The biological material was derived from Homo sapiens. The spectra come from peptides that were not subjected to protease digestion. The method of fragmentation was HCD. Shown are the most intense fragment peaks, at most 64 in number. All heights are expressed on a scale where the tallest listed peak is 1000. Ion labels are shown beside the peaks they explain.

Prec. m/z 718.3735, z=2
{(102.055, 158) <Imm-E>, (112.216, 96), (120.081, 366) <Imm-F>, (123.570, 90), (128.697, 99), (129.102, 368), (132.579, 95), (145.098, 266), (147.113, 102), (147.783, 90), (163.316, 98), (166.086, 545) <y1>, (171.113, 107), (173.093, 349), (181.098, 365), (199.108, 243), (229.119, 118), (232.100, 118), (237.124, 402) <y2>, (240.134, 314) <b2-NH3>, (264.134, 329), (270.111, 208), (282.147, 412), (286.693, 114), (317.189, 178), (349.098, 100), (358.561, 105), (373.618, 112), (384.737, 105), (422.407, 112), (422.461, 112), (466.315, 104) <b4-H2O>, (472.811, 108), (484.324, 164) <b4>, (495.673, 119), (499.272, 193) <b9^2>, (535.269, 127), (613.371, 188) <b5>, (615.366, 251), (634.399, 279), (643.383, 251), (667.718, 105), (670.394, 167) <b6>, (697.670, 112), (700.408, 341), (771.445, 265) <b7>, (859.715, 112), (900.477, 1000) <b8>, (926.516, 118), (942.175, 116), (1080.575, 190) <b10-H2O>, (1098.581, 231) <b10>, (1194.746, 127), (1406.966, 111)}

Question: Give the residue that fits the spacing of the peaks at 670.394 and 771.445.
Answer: Gap 101.051: threonine (T), residue mass 101.048.

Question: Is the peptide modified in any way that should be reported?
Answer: None to report.

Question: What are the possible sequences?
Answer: {"KQKVEGTEPTTAF": "99%"}

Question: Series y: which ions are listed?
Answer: y1 and y2.

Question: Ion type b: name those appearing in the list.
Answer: b4, b5, b6, b7, b8, b9 and b10.